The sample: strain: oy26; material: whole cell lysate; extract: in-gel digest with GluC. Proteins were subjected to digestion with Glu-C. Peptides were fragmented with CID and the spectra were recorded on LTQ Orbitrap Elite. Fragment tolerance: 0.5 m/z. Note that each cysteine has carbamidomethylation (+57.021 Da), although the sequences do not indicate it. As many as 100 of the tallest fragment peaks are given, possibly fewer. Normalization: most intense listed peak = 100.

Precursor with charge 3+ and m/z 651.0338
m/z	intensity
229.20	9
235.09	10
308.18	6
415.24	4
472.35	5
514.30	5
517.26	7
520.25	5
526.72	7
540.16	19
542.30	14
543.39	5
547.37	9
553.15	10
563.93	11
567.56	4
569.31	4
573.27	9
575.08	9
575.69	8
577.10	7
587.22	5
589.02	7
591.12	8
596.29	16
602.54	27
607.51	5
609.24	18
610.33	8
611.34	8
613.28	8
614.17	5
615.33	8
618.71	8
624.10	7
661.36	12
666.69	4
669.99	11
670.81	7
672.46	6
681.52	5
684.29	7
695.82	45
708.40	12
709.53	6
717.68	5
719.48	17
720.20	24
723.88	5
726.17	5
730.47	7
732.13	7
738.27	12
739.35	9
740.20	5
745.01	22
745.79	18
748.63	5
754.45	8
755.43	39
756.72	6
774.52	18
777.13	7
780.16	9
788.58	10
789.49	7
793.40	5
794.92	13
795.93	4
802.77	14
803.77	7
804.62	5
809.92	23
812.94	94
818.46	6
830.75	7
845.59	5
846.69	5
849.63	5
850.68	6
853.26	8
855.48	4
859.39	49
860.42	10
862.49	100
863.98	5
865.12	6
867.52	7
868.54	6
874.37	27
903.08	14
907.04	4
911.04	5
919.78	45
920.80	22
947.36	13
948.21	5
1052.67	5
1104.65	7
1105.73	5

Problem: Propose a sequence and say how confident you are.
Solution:
* LDVDAVASKGKLLVHAVSE, confident, 99%

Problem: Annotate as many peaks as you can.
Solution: y_17(2+) at 862.49; y_16(2+) at 812.94; b_17(2+) at 859.39; y_18(2+) at 919.78; y_15(2+) at 755.43; b_16(2+) at 809.92; b_16(3+) at 540.16; y_14(2+) at 719.48; y_5 at 542.30; y_13(2+) at 669.99; y_2 at 235.09; b_2 at 229.20; y_17(3+) at 575.08; b_17(3+) at 573.27; y_7 at 754.45; b_6 at 613.28; y_8 at 867.52; b_7 at 684.29; y_5 isotope at 543.39; b_5 at 514.30; y_10 at 1052.67

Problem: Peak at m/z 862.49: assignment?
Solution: It is y_17(2+) at m/z 862.49: the last 17 residues (VDAVASKGKLLVHAVSE), charge 2+.